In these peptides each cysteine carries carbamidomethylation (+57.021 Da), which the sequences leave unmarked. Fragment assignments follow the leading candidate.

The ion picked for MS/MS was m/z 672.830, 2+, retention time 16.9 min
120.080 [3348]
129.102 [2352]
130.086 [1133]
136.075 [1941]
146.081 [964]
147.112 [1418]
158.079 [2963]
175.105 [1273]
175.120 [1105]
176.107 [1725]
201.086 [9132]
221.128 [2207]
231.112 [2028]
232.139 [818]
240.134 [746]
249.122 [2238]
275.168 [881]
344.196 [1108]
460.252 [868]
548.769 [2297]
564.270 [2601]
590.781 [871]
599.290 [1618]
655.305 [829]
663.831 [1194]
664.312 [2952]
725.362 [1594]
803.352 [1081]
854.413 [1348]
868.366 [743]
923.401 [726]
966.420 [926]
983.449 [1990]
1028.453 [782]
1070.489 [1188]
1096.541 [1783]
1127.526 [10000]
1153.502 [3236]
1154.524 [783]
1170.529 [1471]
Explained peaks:
ion	m/z
F immonium	120.080
y1-H2O	129.102
y1-NH3	130.086
y1	147.112
a2	221.128
b2-H2O	231.112
b2	249.122
y2	275.168
b3-H2O	344.196
y4	460.252
y9++	548.769
b10-H2O++	590.781
y10++	599.290
precursor-H2O++	663.831
precursor-NH3++	664.312
y6	725.362
y7	854.413
b7-NH3	868.366
y8-NH3	966.420
y8	983.449
b9	1070.489
y9	1096.541
Peptide call: FTLEEHQNAQK [99%]
Chemical formula: C58H89N17O20 | Calculated mass: 1343.6470 Da | Share of listed intensity explained: 46% | Protein: WD_REPEATS_REGION domain-containing protein (swd-2.2, Q18403) | Location: 236-246 | Order not fixed by the main ion series: H6-Q7, N8-A9

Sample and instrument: This one is from Caenorhabditis elegans. Conditions of this sample: material: embryos; treatment: heat stress (26 °C); extract: GFP-Trap immunoprecipitation. Enzyme: trypsin. Fragmentation: HCD; instrument: Orbitrap Exploris 480.